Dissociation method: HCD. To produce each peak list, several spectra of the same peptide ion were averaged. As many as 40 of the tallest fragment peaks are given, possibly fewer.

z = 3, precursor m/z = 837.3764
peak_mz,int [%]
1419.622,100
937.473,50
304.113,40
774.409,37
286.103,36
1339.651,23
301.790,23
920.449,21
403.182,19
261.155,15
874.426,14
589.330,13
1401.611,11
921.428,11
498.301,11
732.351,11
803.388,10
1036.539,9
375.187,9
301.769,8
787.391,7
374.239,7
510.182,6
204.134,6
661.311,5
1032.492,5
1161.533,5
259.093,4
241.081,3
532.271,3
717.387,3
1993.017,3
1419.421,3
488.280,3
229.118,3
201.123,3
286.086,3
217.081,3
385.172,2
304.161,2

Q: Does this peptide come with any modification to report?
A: Affirmative: phosphorylation on S9 and phosphorylation on S10.

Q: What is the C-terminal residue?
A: K = lysine.

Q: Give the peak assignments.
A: 204.134 [y2 +GK], 261.155 [y3 +G], 374.239 [y4 +I], 488.280 [y5 +N], 589.330 [y6 +T], 717.387 [y7 +Q], 774.409 [y8 +G], 937.473 [y9 +Y], 1036.539 [y10 +V], 920.449 [y9-NH3], 1401.611 [y13-H3PO4]

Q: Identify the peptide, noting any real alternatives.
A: EMLPEVRRS(+79.97)S(+79.97)EVYGQTNIGGK (almost certain, 98%)

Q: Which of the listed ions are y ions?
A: y2, y3, y4, y5, y6, y7, y8, y9 and y10.

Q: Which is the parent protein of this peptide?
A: Glycerol kinase (glpK, P0A6F3), residues 213 to 233.

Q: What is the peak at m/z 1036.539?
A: The peak at m/z 1036.539 is assigned to y10, which represents the last 10 residues (VYGQTNIGGK), charge 1+.